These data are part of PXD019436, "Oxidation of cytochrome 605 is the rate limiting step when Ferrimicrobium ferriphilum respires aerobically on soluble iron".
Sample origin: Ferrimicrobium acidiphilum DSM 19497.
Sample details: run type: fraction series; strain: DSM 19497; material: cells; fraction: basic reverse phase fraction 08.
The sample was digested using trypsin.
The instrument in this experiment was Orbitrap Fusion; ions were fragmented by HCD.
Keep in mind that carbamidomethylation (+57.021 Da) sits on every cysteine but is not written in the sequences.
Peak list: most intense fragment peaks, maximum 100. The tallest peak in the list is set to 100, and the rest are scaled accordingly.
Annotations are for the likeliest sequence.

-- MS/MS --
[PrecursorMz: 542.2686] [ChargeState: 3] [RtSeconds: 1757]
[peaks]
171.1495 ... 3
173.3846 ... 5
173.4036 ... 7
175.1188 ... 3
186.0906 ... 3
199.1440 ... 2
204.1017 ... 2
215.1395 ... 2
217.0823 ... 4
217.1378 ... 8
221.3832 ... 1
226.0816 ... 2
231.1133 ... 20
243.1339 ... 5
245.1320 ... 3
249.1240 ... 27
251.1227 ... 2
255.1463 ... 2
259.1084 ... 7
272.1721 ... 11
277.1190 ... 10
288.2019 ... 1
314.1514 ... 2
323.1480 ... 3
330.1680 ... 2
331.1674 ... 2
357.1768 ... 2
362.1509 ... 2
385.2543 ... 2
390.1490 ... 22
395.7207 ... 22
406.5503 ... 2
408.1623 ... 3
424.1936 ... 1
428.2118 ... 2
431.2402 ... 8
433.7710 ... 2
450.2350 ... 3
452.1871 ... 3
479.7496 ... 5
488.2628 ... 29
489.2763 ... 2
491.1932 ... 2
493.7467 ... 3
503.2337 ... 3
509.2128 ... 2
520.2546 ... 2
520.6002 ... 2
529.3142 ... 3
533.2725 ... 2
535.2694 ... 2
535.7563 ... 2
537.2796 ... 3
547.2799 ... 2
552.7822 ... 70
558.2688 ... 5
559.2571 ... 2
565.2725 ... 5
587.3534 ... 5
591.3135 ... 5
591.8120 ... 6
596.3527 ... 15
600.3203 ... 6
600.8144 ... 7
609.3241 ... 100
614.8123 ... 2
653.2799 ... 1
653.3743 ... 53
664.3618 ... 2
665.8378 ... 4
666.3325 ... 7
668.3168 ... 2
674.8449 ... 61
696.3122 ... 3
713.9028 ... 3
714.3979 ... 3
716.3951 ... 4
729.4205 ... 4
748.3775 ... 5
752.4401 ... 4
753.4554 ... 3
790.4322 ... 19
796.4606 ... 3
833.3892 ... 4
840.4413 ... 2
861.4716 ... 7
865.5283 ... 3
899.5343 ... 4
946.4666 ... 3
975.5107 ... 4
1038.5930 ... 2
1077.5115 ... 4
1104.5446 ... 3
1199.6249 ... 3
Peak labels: 175.1188 [y1+], 215.1395 [int. LE-CO], 217.1378 [int. ML-CO], 243.1339 [int. LE], 245.1320 [int. ML], 249.1240 [a2+], 255.1463 [y2-NH3+], 259.1084 [b2-H2O+], 272.1721 [y2+], 277.1190 [b2+], 323.1480 [int. NAH], 357.1768 [int. LEN], 385.2543 [y3+], 390.1490 [b3-H2O+], 395.7207 [y7++], 406.5503 [y11+++], 408.1623 [b3+], 428.2118 [int. LENA], 431.2402 [y8++], 450.2350 [y12+++], 452.1871 [int. ENAH], 479.7496 [y9-NH3++], 488.2628 [y9++], 503.2337 [b4-H2O+], 552.7822 [y10++], 596.3527 [y5+], 600.3203 [y11-H2O++], 600.8144 [y11-NH3++], 609.3241 [y11++], 653.3743 [y6+], 665.8378 [y12-H2O++], 666.3325 [y12-NH3++], 668.3168 [b12-H2O++], 674.8449 [y12++], 748.3775 [y13++], 790.4322 [y7+], 861.4716 [y8+], 975.5107 [y9+], 1199.6249 [y11-H2O+]
Leading candidate: EFMLENAHGPNIPR, probability 0.99
Modified residues: none
Molecular formula: C71H109N21O21S
Precursor mass error: +0.7 ppm
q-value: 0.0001
Organism: Ferrimicrobium acidiphilum
Measured neutral mass: 1623.784 Da
Residues the ladder does not order: P10-N11